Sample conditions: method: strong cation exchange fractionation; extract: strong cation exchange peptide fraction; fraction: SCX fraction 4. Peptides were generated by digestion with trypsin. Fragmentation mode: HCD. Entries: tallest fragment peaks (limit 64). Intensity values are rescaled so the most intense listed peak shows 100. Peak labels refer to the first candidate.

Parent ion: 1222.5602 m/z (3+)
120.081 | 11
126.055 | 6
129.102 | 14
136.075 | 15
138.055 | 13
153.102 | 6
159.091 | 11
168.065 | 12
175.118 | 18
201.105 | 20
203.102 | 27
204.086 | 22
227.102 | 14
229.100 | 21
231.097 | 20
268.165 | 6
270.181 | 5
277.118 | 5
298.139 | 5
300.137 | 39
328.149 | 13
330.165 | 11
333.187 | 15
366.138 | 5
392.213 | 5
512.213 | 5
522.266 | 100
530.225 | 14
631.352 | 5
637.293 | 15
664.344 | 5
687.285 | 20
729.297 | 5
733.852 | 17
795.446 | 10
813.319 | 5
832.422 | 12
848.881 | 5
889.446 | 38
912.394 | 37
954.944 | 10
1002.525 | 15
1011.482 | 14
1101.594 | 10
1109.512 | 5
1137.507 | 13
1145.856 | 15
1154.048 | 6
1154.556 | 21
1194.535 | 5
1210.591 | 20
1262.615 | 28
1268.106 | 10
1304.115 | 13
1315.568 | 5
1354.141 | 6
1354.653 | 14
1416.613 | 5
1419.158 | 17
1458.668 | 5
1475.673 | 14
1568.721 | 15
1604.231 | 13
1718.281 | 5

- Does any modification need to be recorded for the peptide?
  No reportable modification.

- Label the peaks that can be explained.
  175.118  y_1 +R
522.266  y_4 +PSY
637.293  y_5 +D
733.852  y_12++
954.944  y_17++
1011.482  y_18++ +I
1154.048  y_21++ +GLD
1210.591  y_22++ +L
1268.106  y_23++ +D
1354.141  y_25++ +TA
1475.673  y_27++ +NE
1568.721  y_28++ +W
1604.231  y_29++ +A
1718.281  y_31++ +PM
1145.856  y_31+++
231.097  b_2 +TE
328.149  b_3 +P
530.225  b_5 +MA
1416.613  b_13
512.213  b_5-H2O
813.319  b_7-NH3
203.102  a_2
201.105  int. PM-CO
227.102  int. EP
229.100  int. PM
268.165  int. PLG
300.137  int. PMA
729.297  int. PMAWNE
136.075  immonium Y
159.091  immonium W
1354.653  y_25++ isotope

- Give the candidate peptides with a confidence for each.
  {"TEPMAWNETADLGLDIGAQGEPLGYRQDDPSYR": "almost certain, 99%"}